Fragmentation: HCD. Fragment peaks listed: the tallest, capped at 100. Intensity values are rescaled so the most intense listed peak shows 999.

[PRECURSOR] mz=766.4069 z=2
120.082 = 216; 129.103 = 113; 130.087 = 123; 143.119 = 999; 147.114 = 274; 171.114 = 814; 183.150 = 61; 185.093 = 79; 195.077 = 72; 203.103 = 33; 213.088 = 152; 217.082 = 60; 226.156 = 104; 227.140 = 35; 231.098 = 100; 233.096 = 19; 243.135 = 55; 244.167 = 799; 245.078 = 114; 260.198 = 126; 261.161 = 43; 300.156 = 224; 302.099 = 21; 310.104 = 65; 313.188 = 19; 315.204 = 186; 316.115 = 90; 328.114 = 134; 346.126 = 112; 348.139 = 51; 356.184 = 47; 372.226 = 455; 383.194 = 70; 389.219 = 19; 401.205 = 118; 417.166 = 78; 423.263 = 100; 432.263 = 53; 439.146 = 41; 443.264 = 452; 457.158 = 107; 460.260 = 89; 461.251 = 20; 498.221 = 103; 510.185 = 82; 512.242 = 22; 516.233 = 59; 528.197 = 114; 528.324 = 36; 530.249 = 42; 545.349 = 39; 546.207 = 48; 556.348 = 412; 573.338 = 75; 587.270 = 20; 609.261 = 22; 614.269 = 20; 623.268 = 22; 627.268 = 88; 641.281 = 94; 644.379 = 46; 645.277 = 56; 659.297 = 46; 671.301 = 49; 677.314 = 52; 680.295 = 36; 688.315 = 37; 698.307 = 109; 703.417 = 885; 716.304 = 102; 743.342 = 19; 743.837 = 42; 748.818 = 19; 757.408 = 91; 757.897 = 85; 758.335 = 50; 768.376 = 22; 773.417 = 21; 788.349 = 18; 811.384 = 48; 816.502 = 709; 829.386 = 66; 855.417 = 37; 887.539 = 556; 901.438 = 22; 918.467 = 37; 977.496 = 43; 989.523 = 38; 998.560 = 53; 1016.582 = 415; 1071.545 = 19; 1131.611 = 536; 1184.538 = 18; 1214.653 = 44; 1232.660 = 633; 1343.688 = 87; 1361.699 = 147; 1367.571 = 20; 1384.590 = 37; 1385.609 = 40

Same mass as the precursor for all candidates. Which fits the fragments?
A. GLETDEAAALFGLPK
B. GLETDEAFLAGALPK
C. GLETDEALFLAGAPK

(C)

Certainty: confident, 99%
Ion assignments: 147.11 (y1) | 244.17 (y2) | 315.20 (y3) | 372.23 (y4) | 443.26 (y5) | 556.35 (y6) | 703.42 (y7) | 816.50 (y8) | 887.54 (y9) | 1016.58 (y10) | 1131.61 (y11) | 1232.66 (y12) | 1361.70 (y13) | 171.11 (b2) | 300.16 (b3) | 401.21 (b4) | 516.23 (b5) | 645.28 (b6) | 129.10 (y1-H2O) | 130.09 (y1-NH3) | 226.16 (y2-H2O) | 227.14 (y2-NH3) | 1214.65 (y12-H2O) | 1343.69 (y13-H2O) | 383.19 (b4-H2O) | 498.22 (b5-H2O) | 627.27 (b6-H2O) | 698.31 (b7-H2O) | 811.38 (b8-H2O) | 1071.55 (b10-H2O) | 143.12 (a2) | 757.41 (precursor-H2O++) | 757.90 (precursor-NH3++) | 203.10 (internal-ET-CO) | 213.09 (internal-ET-H2O) | 217.08 (internal-TD) | 231.10 (internal-ET) | 243.14 (internal-LE) | 245.08 (internal-DE) | 261.16 (internal-LF) | 313.19 (internal-LAGA) | 316.12 (internal-DEA) | 328.11 (internal-ETD-H2O) | 346.13 (internal-ETD) | 389.22 (internal-FLAG) | 417.17 (internal-TDEA) | 120.08 (immonium F)